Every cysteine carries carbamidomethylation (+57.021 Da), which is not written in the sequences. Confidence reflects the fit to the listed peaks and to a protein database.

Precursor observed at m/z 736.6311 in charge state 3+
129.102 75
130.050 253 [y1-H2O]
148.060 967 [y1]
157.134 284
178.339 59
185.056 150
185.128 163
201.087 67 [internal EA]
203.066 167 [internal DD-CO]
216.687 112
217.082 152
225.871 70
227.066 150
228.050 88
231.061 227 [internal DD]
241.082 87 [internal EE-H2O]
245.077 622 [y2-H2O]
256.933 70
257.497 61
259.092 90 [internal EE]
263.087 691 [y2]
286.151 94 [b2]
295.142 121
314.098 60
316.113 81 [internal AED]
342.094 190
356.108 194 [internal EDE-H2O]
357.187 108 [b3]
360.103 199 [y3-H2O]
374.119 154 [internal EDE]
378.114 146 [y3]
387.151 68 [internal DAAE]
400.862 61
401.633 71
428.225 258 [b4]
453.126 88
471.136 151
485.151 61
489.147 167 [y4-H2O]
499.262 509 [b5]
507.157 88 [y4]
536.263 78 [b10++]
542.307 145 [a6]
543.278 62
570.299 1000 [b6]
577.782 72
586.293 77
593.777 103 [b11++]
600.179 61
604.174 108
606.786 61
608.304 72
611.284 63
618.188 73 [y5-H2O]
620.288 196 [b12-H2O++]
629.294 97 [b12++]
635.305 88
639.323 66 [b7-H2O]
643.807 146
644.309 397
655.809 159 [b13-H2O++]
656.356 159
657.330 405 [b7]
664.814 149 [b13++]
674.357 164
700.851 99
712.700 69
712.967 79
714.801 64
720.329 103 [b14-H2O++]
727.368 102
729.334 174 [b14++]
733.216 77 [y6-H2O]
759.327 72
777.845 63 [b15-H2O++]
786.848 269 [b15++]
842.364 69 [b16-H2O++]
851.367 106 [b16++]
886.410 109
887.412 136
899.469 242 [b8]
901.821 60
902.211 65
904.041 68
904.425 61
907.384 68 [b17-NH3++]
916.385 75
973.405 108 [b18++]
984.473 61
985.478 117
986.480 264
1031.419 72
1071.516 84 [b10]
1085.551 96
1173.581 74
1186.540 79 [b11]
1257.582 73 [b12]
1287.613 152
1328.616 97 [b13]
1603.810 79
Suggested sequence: REAAAASK[GG]GDDAAEDEEDDE [very strong, 99%]
Mods: a diglycine remnant of ubiquitin on K8; Formula: C84H130N26O44; Monoisotopic mass: 2206.8734 Da; Mass error: -0.9 ppm; Bond coverage: 17 of 19; Protein match: 40s ribosomal protein s9 (A0A0F7SN08); Position in protein: 176-195; Protein's organism: Phaffia rhodozyma

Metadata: Organism: Phaffia rhodozyma. Sample conditions: strain: CBS 6938; material: cells; time: 12 h culture; extract: K-ε-GG ubiquitin remnant peptide enrichment. Protein digestion was performed with trypsin. Instrument: Q Exactive HF-X, HCD.